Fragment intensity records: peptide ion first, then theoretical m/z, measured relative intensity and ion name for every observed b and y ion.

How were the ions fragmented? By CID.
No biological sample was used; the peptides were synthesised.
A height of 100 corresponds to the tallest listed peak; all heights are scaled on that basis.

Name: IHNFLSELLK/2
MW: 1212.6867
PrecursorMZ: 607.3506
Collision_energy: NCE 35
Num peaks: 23
251.150 37 b2
260.197 2 y2
313.176 1 b5^2
356.692 1 b6^2
365.193 8 b3
373.281 3 y3
421.214 1 b7^2
425.258 1 y7^2
477.756 1 b8^2
482.279 1 y8^2
502.324 2 y4
512.262 5 b4
534.298 1 b9^2
550.809 84 y9^2
625.346 4 b5
702.440 12 y6
712.378 1 b6
841.420 4 b7
849.508 23 y7
954.504 6 b8
963.551 100 y8
1067.588 7 b9
1100.610 1 y9

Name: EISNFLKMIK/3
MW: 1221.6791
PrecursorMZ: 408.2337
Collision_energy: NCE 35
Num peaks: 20
147.113 2 y1
196.122 1 y3^2
243.134 2 b2
260.170 8 y4^2
260.197 8 y2
316.712 21 y5^2
330.166 4 b3
390.246 35 y6^2
391.237 13 y3
444.209 1 b4
447.267 81 y7^2
482.252 14 b8^2
490.784 100 y8^2
519.332 4 y4
538.794 4 b9^2
547.326 2 y9^2
591.277 1 b5
632.416 1 y5
779.485 1 y6
963.497 1 b8

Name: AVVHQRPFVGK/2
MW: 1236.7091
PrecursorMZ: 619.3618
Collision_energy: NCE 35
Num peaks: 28
204.134 27 y2
268.153 1 b5^2
270.181 7 b3
274.166 3 y5^2
303.203 15 y3
346.204 10 b6^2
352.216 3 y6^2
407.240 27 b4
416.245 15 y7^2
450.271 5 y4
468.264 28 b8^2
484.775 85 y8^2
517.798 54 b9^2
534.309 84 y9^2
535.299 100 b5
546.309 54 b10^2
547.324 83 y5
583.843 22 y10^2
691.400 37 b6
703.425 34 y6
788.453 4 b7
831.484 44 y7
935.521 19 b8
968.542 36 y8
1034.589 22 b9
1067.611 10 y9
1091.611 27 b10
1166.679 1 y10

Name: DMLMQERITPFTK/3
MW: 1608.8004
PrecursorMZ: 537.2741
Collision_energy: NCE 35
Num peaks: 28
198.118 1 y3^2
247.075 12 b2
248.160 1 y2
297.168 1 y5^2
353.710 1 y6^2
360.159 6 b3
395.229 1 y3
431.761 1 y7^2
452.704 2 b7^2
491.199 2 b4
492.282 3 y4
496.282 4 y8^2
509.246 5 b8^2
560.311 10 y9^2
593.329 2 y5
608.297 1 b10^2
619.258 1 b5
625.832 30 y10^2
682.374 100 y11^2
706.413 1 y6
732.355 1 b12^2
748.300 1 b6
862.515 1 y7
904.402 1 b7
991.557 1 y8
1017.486 1 b8
1118.533 1 b9
1119.616 1 y9

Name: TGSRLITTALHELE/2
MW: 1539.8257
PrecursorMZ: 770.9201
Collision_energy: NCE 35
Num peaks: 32
246.108 1 b3
261.145 1 y2
365.216 1 b7^2
390.187 1 y3
402.210 1 b4
451.259 2 b9^2
457.235 1 y8^2
513.777 1 y9^2
515.294 1 b5
527.246 10 y4
570.319 2 y10^2
576.330 27 b11^2
628.378 6 b6
640.852 100 b12^2
648.370 6 y11^2
697.394 72 b13^2
711.367 6 y6
720.396 2 y13^2
729.425 6 b7
812.415 5 y7
830.473 5 b8
901.510 10 b9
913.463 5 y8
1014.594 35 b10
1026.547 1 y9
1139.631 1 y10
1151.653 5 b11
1280.696 1 b12
1295.732 4 y11
1382.764 1 y12
1393.780 1 b13
1439.785 1 y13

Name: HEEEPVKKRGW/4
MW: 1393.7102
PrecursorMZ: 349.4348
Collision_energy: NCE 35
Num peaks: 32
134.058 1 b2^2
198.579 1 b3^2
205.097 1 y1
209.614 1 y3^2
262.119 1 y2
263.101 1 b4^2
267.109 7 b2
273.661 1 y4^2
283.808 1 b7^3
290.848 61 y7^3
311.627 1 b5^2
326.507 1 b8^3
333.863 6 y8^3
337.708 11 y5^2
361.161 1 b6^2
378.540 13 b9^3
387.243 11 y6^2
396.151 21 b3
397.547 48 b10^3
418.220 1 y3
419.891 1 y10^3
435.769 100 y7^2
489.256 1 b8^2
500.290 1 y8^2
525.194 12 b4
546.315 2 y4
564.812 1 y9^2
567.307 1 b9^2
622.247 1 b5
674.410 2 y5
721.315 1 b6
773.478 1 y6

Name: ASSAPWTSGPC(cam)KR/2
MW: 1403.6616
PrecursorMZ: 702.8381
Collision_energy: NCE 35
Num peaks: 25
246.108 1 b3
303.214 1 y2
317.146 2 b4
403.203 1 y7^2
414.198 1 b5
463.245 1 y3
496.243 4 y8^2
544.769 100 y9^2
560.297 10 y4
580.287 21 y10^2
600.278 2 b6
615.782 3 b12^2
617.319 23 y5
623.803 21 y11^2
667.320 7 y12^2
788.357 2 b8
805.398 30 y7
845.379 1 b9
942.432 1 b10
991.478 10 y8
1088.531 60 y9
1102.462 1 b11
1159.568 1 y10
1230.557 2 b12
1246.600 1 y11

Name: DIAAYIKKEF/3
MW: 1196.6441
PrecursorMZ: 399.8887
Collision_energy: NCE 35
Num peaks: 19
166.086 12 y1
212.116 1 y3^2
229.118 100 b2
276.163 2 y4^2
295.129 2 y2
300.155 6 b3
332.705 2 y5^2
388.221 47 b7^2
423.224 1 y3
452.269 1 b8^2
516.790 2 b9^2
534.256 1 b5
541.816 5 y9^2
551.319 2 y4
647.340 1 b6
664.403 1 y5
827.466 1 y6
898.503 1 y7
903.530 1 b8

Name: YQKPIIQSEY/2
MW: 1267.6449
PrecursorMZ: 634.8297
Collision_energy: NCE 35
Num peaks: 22
182.081 3 y1
292.129 67 b2
311.124 5 y2
372.226 1 b6^2
398.156 24 y3
420.224 16 b3
436.255 9 b7^2
479.771 6 b8^2
489.269 4 y8^2
526.214 45 y4
544.293 100 b9^2
553.298 7 y9^2
630.361 1 b5
639.298 1 y5
743.445 75 b6
752.383 1 y6
849.435 87 y7
871.504 82 b7
958.536 20 b8
977.530 78 y8
1087.578 14 b9
1105.589 2 y9

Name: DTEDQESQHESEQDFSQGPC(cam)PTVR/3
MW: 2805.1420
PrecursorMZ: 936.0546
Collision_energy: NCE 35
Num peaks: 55
274.187 1 y2
346.124 2 b3
365.189 3 y6^2
375.235 1 y3
393.700 3 y7^2
457.729 3 y8^2
461.151 4 b4
472.288 37 y4
501.245 5 y9^2
574.779 5 y10^2
589.210 3 b5
600.226 1 b10^2
632.293 8 y11^2
632.318 8 y5
643.742 1 b11^2
696.322 8 y12^2
708.263 2 b12^2
718.253 6 b6
729.371 66 y6
772.293 7 b13^2
786.393 100 y7
804.360 2 y14^2
805.285 5 b7
829.806 26 b14^2
868.881 1 y15^2
914.451 24 y8
933.343 1 b8
946.856 8 b16^2
1001.440 53 y17^2
1001.483 53 y9
1010.886 80 b17^2
1039.396 81 b18^2
1044.956 12 y18^2
1070.402 3 b9
1087.923 1 b19^2
1109.477 5 y19^2
1148.552 11 y10
1167.938 38 b20^2
1173.506 4 y20^2
1199.445 5 b10
1216.464 3 b21^2
1231.020 7 y21^2
1263.579 7 y11
1266.988 4 b22^2
1286.477 6 b11
1295.541 5 y22^2
1316.522 26 b23^2
1391.637 2 y12
1415.519 8 b12
1520.680 1 y13
1543.578 4 b13
1607.712 1 y14
1658.605 3 b14
1805.673 3 b15
1892.705 1 b16